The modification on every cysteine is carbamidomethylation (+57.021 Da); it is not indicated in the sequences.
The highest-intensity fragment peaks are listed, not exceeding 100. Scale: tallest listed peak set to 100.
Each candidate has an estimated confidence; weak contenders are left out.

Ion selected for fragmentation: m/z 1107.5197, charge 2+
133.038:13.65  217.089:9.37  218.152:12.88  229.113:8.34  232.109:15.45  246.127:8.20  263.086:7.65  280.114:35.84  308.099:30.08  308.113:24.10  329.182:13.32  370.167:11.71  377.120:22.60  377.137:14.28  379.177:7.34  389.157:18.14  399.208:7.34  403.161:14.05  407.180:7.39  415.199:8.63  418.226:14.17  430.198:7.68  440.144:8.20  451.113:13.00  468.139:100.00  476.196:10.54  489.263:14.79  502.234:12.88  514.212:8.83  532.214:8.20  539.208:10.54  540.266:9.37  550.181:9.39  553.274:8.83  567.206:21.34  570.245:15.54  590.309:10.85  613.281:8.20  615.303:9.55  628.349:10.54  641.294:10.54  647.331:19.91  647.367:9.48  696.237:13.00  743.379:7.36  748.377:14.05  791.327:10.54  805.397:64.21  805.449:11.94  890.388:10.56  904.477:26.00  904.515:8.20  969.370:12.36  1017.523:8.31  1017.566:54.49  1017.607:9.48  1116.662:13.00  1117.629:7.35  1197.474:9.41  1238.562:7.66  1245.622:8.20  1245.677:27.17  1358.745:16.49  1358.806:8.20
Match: CFCVECLEVLVGTGTAAEAK
Conf.: 0.99
Elemental formula: C93H152N24O32S3 | Theoretical neutral mass: 2213.0167 Da | Matched intensity: 53% | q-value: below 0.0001 | From protein: DNA (cytosine-5)-methyltransferase 3B (DNMT3B, Q9UBC3) | Measured neutral mass: 2213.025 Da | Order not fixed by the main ion series: C1-C3, E8-V9, A17-E18, A19-K20
Peak labels:
- 218.152: y2+
- 280.114: a2+
- 329.182: y3-H2O+
- 403.161: int(ECL)
- 418.226: y4+
- 440.144: a3+
- 468.139: b3+
- 489.263: y5+
- 502.234: int(VECL)
- 539.208: a4+
- 567.206: b4+
- 590.309: y6+
- 647.331: y7+
- 696.237: b5+
- 748.377: y8+
- 805.397: y9+
- 904.477: y10+
- 969.370: b7+
- 1017.566: y11+
- 1197.474: b9+
- 1245.677: y13+
- 1358.745: y14+

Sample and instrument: The sample is from Homo sapiens. Sample details: material: induced pluripotent stem cells; strain: 32R1-P32. Digestion: trypsin. Run on TripleTOF 5600.